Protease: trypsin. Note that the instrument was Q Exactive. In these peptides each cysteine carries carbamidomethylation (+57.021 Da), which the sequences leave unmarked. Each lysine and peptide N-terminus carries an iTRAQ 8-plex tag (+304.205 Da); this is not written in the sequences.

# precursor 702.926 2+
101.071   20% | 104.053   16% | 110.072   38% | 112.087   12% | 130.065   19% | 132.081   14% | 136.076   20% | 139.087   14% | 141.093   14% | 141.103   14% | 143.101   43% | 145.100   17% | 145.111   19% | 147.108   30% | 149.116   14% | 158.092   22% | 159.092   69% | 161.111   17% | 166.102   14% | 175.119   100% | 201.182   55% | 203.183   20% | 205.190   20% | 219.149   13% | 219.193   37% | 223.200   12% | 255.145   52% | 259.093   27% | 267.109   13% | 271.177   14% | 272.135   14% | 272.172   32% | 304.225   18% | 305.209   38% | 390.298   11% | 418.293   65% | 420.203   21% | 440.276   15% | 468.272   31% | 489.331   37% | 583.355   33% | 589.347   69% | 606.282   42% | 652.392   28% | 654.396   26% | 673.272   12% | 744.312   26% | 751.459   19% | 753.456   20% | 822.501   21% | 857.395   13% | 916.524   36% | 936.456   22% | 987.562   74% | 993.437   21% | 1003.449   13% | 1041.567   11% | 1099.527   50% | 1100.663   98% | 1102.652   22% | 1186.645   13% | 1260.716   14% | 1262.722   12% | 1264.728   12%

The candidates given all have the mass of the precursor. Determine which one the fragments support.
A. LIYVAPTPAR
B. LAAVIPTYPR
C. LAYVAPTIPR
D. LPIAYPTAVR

Candidate C.

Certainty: 99%
Peak identities:
| m/z | ion |
|---|---|
| 175.12 | y1 |
| 272.17 | y2 |
| 583.36 | y5 |
| 654.40 | y6 |
| 753.46 | y7 |
| 916.52 | y8 |
| 987.56 | y9 |
| 418.29 | b1 |
| 489.33 | b2 |
| 652.39 | b3 |
| 751.46 | b4 |
| 822.50 | b5 |
| 158.09 | y1-17 |
| 255.15 | y2-17 |
| 390.30 | a1 |
| 112.09 | imm(R-17) |
| 136.08 | imm(Y) |
| 305.21 | tag ion |